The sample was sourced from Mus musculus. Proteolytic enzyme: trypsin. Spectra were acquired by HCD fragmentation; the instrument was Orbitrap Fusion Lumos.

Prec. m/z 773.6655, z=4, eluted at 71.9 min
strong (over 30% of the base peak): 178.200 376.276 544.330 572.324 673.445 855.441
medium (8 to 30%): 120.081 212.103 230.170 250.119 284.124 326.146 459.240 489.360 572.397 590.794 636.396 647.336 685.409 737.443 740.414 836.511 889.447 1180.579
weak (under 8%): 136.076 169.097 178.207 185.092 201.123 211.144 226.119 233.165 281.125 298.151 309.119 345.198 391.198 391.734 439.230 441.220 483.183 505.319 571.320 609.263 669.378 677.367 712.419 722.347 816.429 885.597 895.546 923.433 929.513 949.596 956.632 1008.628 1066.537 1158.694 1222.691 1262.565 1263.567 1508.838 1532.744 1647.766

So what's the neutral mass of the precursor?
A neutral mass of 3090.633 Da follows from (m/z − 1.00728) × 4.

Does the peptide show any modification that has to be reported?
Yes. The peptide carries the following: a TMT 6/10/11-plex tag on the N-terminus, oxidation on M24 and a TMT 6/10/11-plex tag on K26.

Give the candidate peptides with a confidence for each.
[TMT6plex]-DGGIPADPNNIFLSTGASDAIVTM[Oxidation]LK[TMT6plex]
Certainty: almost certain

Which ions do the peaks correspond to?
ion	m/z
Imm-F	120.08
int PA	169.10
int LS	201.12
int IP	211.14
int PN	212.10
tag ion	230.17
int PAD	284.12
int PNN	326.15
b1	345.20
y1	376.28
int PNNI	439.23
b3	459.24
y2	489.36
a4	544.33
b4	572.32
y3-CH4SO	572.40
int PADPNN	609.26
y3	636.40
b5	669.38
y4-CH4SO	673.45
a6	712.42
y4	737.44
b6	740.41
y5	836.51
b7	855.44
y6-CH4SO	885.60
y6	949.60
y7-CH4SO	956.63
b9	1066.54
y9-CH4SO	1158.69
b10	1180.58
y9	1222.69

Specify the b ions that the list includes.
b1, b3, b4, b5, b6, b7, b9 and b10.

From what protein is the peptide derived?
Alanine aminotransferase 1 (Gpt, Q8QZR5), residues 144 to 169.